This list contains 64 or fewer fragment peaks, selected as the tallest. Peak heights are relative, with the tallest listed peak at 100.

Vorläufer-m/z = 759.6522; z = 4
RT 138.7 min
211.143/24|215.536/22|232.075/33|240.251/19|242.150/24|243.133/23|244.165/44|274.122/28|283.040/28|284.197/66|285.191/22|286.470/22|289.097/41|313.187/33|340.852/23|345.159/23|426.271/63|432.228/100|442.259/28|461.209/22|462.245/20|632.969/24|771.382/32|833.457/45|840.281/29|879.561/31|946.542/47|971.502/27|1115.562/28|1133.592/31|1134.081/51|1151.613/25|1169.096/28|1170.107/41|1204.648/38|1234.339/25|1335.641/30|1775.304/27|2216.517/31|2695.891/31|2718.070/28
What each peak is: b3+ (284.197) | internal-C(+57.02)AG (289.097) | internal-AIC(+57.02) (345.159) | b5+ (426.271) | y4+ (432.228) | y7+ (771.382) | y9+ (971.502) | y11+ (1115.562) | y23++ (1133.592) | y24++ (1169.096) | y13+ (1335.641)
Peptide: GLIAAIC(+57.02)AGPTALLAHGIGYGSTVTTHPGMK
Chance of being right: 90%
Mods: carbamidomethylation on C7 | Chemical formula: C134H219N37O39S2 | Calculated mass: 3034.5732 Da | Precursor mass error: +2.1 ppm | Matched intensity: 35% | Bond coverage: 9 of 30 | Protein: protein deglycase (PARK7, A0A671VZE2) | Location: 100-130 | Species: Sparus aurata | Measured neutral mass: 3034.580 Da | Residues the ladder does not order: G1-I3, I6-C7, G9-I18, G19-Y20, G21-S22, T23-V24, T25-H27, P28-K31

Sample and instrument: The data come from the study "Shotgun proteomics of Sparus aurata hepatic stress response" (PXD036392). The biological source of the sample is Sparus aurata. Experimental condition: material: liver; trial: net handling; time: 45 days. Protein digestion was performed with trypsin. The mass spectrometer was Q Exactive.